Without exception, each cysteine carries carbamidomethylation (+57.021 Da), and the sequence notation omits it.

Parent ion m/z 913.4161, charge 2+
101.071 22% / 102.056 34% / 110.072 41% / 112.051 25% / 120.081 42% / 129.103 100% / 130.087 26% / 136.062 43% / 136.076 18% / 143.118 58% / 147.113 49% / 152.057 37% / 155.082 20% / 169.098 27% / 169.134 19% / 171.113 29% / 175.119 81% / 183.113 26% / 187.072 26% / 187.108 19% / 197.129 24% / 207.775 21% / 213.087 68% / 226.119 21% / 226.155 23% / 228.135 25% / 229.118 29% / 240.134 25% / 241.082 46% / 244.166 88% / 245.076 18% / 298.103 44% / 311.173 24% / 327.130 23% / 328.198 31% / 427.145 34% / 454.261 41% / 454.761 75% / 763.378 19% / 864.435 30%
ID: KQS(ph)LENLADAEKEDR
Chance of being right: 60%
Peak identities: 175.119 [y1] | 240.134 [b2-NH3] | 864.435 [parent-H3PO4++] | 101.071 [Imm-Q] | 102.056 [Imm-E]

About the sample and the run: Taxonomy: Neurospora crassa. Recorded for this sample: strain: FGSC 2489; genotype: wild type; medium: Vogel's salts, pre-grown on 2% sucrose; treatment: D-glucose; dose: 2 mM; time: 2 minute; extract: IMAC phosphopeptide enrichment. Digestion: trypsin. Tandem mass spectra were obtained on Q Exactive.